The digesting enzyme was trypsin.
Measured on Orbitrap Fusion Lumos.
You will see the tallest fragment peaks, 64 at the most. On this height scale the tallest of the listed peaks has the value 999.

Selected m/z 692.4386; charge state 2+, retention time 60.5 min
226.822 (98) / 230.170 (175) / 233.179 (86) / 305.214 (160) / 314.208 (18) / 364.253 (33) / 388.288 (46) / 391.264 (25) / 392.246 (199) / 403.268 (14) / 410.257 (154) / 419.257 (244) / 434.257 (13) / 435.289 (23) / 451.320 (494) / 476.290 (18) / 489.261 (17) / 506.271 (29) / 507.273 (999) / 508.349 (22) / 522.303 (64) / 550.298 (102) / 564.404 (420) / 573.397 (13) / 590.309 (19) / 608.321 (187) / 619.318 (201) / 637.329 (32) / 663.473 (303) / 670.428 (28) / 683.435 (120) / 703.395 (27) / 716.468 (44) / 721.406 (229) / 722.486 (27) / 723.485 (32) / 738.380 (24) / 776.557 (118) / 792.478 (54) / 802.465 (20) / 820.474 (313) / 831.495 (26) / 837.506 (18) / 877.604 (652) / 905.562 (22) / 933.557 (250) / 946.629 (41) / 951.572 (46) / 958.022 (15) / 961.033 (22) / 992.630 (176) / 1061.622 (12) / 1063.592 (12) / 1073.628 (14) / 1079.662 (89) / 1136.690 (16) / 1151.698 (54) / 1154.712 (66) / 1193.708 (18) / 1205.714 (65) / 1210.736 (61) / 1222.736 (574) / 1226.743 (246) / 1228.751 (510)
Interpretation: [+304.2071]-SN[+0.9840]TIVLK[+304.2071] [0.99]
Calculated monoisotopic mass: 1382.8630 Da; Explained intensity: 59%; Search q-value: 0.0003; Measured neutral mass: 1382.863 Da; Residues the ladder does not order: none
Assigned peaks: 507.273 b2+, 877.604 y5+, 451.320 y1+, 564.404 y2+, 820.474 b5+, 663.473 y3+, 933.557 b6+, 721.406 b4+, 392.246 b1+, 608.321 b3+, 992.630 y6+, 305.214 whole tag, 683.435 precursor-H2O++, 776.557 y4+, 792.478 a5+, 364.253 a1+, 703.395 b4-H2O+, 905.562 a6+, 802.465 b5-H2O+, 590.309 b3-H2O+, 314.208 internal TIV, 489.261 b2-H2O+